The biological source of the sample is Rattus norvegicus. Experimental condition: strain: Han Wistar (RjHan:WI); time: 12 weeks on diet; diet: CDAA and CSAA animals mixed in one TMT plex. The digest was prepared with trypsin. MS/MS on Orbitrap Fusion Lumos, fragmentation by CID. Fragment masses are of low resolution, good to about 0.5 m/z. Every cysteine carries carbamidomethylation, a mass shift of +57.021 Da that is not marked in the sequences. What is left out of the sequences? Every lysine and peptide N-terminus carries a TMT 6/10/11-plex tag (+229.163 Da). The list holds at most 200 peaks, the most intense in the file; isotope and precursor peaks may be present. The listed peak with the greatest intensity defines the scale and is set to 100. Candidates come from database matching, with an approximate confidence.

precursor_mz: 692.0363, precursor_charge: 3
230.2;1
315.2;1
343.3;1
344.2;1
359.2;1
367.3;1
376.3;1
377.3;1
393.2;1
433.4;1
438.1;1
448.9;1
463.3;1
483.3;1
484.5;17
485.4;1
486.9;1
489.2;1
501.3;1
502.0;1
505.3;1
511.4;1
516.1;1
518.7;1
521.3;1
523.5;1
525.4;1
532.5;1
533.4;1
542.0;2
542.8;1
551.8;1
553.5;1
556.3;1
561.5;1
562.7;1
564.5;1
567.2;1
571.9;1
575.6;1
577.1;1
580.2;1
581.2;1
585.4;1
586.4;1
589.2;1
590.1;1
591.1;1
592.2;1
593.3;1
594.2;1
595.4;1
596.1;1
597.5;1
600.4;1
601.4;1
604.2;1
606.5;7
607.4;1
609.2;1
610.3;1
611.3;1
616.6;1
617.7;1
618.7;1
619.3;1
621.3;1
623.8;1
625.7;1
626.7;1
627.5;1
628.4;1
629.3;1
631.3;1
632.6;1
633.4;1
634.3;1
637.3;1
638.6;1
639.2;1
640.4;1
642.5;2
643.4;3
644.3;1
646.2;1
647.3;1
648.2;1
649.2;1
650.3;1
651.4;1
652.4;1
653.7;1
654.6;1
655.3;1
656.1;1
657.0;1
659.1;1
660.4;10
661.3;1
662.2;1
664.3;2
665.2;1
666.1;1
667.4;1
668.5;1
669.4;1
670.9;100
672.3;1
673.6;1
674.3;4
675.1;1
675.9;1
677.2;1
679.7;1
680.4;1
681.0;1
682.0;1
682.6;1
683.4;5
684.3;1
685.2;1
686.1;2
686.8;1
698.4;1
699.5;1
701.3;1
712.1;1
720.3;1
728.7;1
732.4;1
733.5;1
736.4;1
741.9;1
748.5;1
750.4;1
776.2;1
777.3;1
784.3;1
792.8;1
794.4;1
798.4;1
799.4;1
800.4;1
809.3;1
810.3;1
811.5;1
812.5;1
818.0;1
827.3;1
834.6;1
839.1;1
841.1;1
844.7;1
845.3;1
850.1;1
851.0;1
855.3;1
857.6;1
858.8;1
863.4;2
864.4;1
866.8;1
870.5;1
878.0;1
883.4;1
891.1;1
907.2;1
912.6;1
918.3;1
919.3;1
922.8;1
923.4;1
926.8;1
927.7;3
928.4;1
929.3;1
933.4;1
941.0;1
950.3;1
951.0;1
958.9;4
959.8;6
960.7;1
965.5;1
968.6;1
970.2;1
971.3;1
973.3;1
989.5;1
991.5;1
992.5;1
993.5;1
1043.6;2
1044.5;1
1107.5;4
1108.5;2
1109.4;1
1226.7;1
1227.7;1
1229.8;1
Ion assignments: 484.5 [y4 2+], 606.5 [y6 2+ +ED], 664.3 [y7 2+ +D], 1107.5 [b7], 670.9 [b9 2+ +AY], 686.1 [precursor-H2O 3+], 1108.5 [b7 iso1]
Sequence: LM[Oxidation]EEDEDAYKK, very strong, 99%
Modified residues: oxidation on M2
Elemental formula: C82[13C]12H151N16[15N]3O30S
Calculated mass: 2073.0909 Da
Precursor error: -1.8 ppm
Share of listed intensity explained: 51%
Bonds covered: 4 of 10
Neutral mass: 2073.087 Da